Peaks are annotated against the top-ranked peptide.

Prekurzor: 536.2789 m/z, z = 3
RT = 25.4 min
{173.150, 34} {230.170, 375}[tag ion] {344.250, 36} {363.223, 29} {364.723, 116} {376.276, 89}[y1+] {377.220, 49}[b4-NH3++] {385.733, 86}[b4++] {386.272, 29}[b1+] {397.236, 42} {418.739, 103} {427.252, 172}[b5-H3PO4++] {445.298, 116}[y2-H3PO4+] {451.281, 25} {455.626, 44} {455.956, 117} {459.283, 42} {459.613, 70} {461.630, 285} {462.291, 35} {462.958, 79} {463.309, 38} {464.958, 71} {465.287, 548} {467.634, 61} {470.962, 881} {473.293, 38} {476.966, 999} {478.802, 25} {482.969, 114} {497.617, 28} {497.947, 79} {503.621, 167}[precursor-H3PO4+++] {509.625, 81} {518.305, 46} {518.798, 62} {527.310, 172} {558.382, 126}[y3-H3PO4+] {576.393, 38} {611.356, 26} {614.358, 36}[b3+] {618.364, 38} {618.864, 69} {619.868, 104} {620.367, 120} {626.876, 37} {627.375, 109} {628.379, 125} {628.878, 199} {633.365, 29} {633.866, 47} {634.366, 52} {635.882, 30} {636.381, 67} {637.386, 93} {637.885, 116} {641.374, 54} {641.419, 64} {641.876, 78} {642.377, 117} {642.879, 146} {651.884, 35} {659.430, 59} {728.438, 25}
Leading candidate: [TMT6plex]-RNNRT[Phospho]IS[Phospho]K[TMT6plex] (90%)
PTMs: a TMT 6/10/11-plex tag on the N-terminus, phosphorylation on T5, phosphorylation on S7 and a TMT 6/10/11-plex tag on K8
Formula: C55[13C]8H115N19[15N]2O23P2
Precursor mass error: -0.6 ppm
Matched intensity: 17%
Bond coverage: 4 of 7
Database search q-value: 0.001
Measured neutral mass: 1605.815 Da

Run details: Sample from Plasmodium falciparum 3D7. Conditions of this sample: strain: 3D7 DiCre PP7-HA:loxP; material: schizonts (saponin-lysed parasite pellet); medium: RPMI 1640 with Albumax II in human erythrocytes; extract: SMOAC phosphopeptide enrichment, basic reversed-phase fractionation; tmt channels: vehicle (DMSO) vs rapamycin-induced PP7 disruption, 5 each; fraction: fraction 4. For digestion, trypsin was used. For these measurements the instrument was Orbitrap Eclipse and fragmentation was done by HCD.